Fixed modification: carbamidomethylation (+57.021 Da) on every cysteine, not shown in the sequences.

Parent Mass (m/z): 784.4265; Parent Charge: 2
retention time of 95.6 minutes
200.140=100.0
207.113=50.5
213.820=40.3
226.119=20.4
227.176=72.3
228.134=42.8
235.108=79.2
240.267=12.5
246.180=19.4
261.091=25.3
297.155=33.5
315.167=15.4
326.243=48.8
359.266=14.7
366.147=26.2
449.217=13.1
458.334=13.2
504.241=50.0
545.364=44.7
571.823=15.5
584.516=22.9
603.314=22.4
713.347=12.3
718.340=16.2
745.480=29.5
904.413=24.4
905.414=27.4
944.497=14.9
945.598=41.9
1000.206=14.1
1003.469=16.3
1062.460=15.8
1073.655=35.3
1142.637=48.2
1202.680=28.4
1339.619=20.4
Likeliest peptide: YAMEQSIK[+72.0211]SVLVK, 75%
Precursor neutral mass: 1566.838 Da
Annotation:
200.140=100.0 (unassigned)
207.113=50.5 (a2)
213.820=40.3 (unassigned)
226.119=20.4 (unassigned)
227.176=72.3 (unassigned)
228.134=42.8 (unassigned)
235.108=79.2 (b2)
240.267=12.5 (unassigned)
246.180=19.4 (y2)
261.091=25.3 (unassigned)
297.155=33.5 (unassigned)
315.167=15.4 (unassigned)
326.243=48.8 (unassigned)
359.266=14.7 (y3)
366.147=26.2 (b3)
449.217=13.1 (unassigned)
458.334=13.2 (y4)
504.241=50.0 (unassigned)
545.364=44.7 (y5)
571.823=15.5 (unassigned)
584.516=22.9 (unassigned)
603.314=22.4 (unassigned)
713.347=12.3 (unassigned)
718.340=16.2 (unassigned)
745.480=29.5 (y6)
904.413=24.4 (unassigned)
905.414=27.4 (unassigned)
944.497=14.9 (unassigned)
945.598=41.9 (y8)
1000.206=14.1 (unassigned)
1003.469=16.3 (unassigned)
1062.460=15.8 (unassigned)
1073.655=35.3 (y9)
1142.637=48.2 (unassigned)
1202.680=28.4 (unassigned)
1339.619=20.4 (unassigned)

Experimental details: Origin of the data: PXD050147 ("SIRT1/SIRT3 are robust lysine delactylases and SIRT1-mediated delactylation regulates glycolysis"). The analysed material came from Homo sapiens. Recorded for this sample: strain: HepG2; material: cells; health: hepatoblastoma; genotype: SIRT1 knockout; extract: lysine lactylation peptide enrichment (pan anti-Kla). Protease: trypsin. Instrument used: Q Exactive HF. Fragmentation used: HCD.